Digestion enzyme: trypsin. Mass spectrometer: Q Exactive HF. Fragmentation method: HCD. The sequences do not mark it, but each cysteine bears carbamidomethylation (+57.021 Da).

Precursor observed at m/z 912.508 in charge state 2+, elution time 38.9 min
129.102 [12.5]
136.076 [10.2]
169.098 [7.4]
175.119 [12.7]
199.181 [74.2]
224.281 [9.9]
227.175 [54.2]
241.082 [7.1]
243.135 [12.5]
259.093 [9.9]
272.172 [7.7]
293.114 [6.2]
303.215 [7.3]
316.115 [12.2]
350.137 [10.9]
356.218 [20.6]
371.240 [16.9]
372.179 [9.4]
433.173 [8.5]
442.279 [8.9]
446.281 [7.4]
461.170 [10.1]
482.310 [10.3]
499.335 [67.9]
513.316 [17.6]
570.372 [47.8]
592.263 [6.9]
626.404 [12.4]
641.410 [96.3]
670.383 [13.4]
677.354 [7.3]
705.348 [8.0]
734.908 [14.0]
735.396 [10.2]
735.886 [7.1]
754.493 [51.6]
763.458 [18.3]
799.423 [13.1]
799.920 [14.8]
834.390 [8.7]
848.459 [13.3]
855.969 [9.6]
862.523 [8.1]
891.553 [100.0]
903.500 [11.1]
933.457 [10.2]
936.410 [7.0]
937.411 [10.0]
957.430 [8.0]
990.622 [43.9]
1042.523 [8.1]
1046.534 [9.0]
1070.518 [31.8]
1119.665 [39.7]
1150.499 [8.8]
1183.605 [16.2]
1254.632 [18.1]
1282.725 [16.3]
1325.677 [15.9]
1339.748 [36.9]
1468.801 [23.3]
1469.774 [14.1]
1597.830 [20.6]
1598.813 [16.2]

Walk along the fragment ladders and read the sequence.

With m/z 912.508 and charge 2+, the precursor has a neutral mass of 1823.001 Da.

y series, reading in from the C-terminus, initial value water plus a proton (19.018):
y2 303.215: +284.197 = tentatively K + R, order unknown
y4 499.335: +196.120 = tentatively P + V, order unknown
y5 570.372: +71.037 = A
y6 641.410: +71.038 = A
y7 754.493: +113.083 = L/I
y8 891.553: +137.060 = H
y9 990.622: +99.069 = V
y10 1119.665: +129.043 = E
y11 1282.725: +163.060 = Y
y12 1339.748: +57.023 = G
y13 1468.801: +129.053 = E
y14 1597.830: +129.029 = E
Delta (MH+ - last y): 226.18 = a mass that would fit L/I + L/I

Start at 1.007 (a proton) and follow the b series from the N-terminus:
b2 227.175: +226.168 = a mass that would fit L/I + L/I
b3 356.218: +129.043 = E
b ion 705.348: +349.130 = tentatively W + Y, order unknown
b ion 834.390: +129.042 = E
b ion 933.457: +99.067 = V
b ion 1070.518: +137.061 = H
b ion 1183.605: +113.087 = L/I
b ion 1254.632: +71.027 = A
b ion 1325.677: +71.045 = A

Result: [226.168]EEGYEVHLAA[196.120][284.197], incomplete where a mass is shown. Each L may be isoleucine.

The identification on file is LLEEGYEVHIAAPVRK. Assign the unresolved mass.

226.168: LL, 226.168 by calculation
196.120: PV, 196.121 by calculation
284.197: RK, 284.196 by calculation
Calculated mass 1822.994 Da; observed 1823.001 Da.

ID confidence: secure, 99%
Fragment annotation: 303.215 y2, 499.335 y4, 570.372 y5, 641.410 y6, 754.493 y7, 891.553 y8, 446.281 y8²⁺, 990.622 y9, 1119.665 y10, 1282.725 y11, 1339.748 y12, 670.383 y12²⁺, 1468.801 y13, 734.908 y13²⁺, 1597.830 y14, 799.423 y14²⁺, 855.969 y15²⁺, 227.175 b2, 356.218 b3, 705.348 b6, 834.390 b7, 933.457 b8, 1070.518 b9, 1183.605 b10, 1254.632 b11, 1325.677 b12, 129.102 y1-H2O, 482.310 y4-NH3, 199.181 a2, 677.354 a6, 1042.523 a9, 903.500 p-H2O²⁺, 169.098 internal AP, 241.082 internal EE-H2O, 243.135 internal LE, 259.093 internal EE, 293.114 internal YE, 316.115 internal EEG, 350.137 internal EGY, 372.179 internal LEE, 136.076 imm Y, 799.920 y14²⁺ 13C